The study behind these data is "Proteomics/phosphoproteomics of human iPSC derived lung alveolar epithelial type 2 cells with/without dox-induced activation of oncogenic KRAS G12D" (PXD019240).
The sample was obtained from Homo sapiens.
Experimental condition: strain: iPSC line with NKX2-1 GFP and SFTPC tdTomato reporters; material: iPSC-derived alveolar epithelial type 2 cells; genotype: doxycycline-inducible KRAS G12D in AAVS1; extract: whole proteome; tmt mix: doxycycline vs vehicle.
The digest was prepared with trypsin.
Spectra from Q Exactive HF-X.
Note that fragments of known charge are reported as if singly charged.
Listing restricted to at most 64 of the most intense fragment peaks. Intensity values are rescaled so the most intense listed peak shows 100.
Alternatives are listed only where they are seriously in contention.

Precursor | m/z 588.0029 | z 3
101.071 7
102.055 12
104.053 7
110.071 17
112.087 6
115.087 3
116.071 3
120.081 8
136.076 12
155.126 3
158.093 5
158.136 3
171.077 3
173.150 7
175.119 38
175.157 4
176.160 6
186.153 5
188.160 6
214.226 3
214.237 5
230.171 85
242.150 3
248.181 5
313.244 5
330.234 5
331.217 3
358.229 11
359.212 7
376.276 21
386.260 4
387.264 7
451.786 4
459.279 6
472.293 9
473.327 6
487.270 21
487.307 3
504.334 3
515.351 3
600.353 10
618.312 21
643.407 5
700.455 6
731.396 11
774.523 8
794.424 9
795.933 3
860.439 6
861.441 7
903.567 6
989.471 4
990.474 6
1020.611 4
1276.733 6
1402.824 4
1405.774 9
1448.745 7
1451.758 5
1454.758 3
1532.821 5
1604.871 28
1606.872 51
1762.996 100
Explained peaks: 101.071 imm Q | 102.055 imm E | 104.053 imm M | 112.087 imm R-NH3 | 158.093 y1-NH3+ | 175.119 y1+ | 230.171 tag ion | 330.234 a1+ | 358.229 b1+ | 387.264 y4++ | 451.786 y5++ | 459.279 a2+ | 487.270 b2+ | 515.351 y2-NH3+ | 618.312 b3+ | 643.407 y3-NH3+ | 731.396 b4+ | 860.439 b5+
Sequence: (+229.16)-QEMIEELQK(+229.16)R
Confidence: secure
Modifications: a TMT 6/10/11-plex tag on the N-terminus and a TMT 6/10/11-plex tag on K9
Formula: C70[13C]8H134N18[15N]2O23S
Calculated monoisotopic mass: 1760.9860 Da
Mass error: +0.5 ppm
Intensity explained: 37%
Backbone bonds with an ion: 7 of 9
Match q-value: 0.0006
From protein: General transcription and DNA repair factor IIH helicase/translocase subunit XPB (ERCC3, P19447)
Position in protein: 274-283
Measured neutral mass: 1760.987 Da